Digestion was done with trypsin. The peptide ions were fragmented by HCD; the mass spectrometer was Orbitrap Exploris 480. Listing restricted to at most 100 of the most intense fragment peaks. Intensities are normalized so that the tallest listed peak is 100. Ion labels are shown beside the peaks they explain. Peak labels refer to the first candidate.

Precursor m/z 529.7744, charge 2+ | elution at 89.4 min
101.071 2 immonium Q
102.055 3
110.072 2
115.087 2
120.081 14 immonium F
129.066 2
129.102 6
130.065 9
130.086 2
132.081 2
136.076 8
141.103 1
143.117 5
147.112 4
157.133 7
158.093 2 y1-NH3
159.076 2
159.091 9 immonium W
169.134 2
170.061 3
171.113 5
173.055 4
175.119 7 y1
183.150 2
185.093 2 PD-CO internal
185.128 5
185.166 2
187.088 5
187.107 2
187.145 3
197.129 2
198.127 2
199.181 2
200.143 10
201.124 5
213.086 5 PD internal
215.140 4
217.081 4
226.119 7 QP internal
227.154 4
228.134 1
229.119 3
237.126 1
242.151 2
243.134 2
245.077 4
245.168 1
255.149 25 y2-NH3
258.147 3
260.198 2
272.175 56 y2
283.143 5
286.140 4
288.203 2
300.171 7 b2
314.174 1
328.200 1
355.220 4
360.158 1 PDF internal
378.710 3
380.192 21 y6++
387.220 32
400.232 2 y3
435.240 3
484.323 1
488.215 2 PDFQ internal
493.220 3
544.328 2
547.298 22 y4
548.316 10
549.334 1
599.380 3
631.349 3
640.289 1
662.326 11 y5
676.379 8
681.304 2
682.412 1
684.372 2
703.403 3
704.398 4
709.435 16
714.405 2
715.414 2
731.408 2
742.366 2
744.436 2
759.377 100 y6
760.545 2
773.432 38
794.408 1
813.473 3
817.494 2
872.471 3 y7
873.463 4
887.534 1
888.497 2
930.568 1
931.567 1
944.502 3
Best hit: WLPDFQPR
Est. probability: 0.99
Calculated mass: 1057.5345 Da
Matched intensity: 48%
Bond coverage: 7 of 7
Likely interfering peptide: DGLPQIM(+15.99)IR (2+, m/z 529.79): b2 173.055, b3 286.140, y2 288.203, y3 435.240, y5 676.379, y6 773.432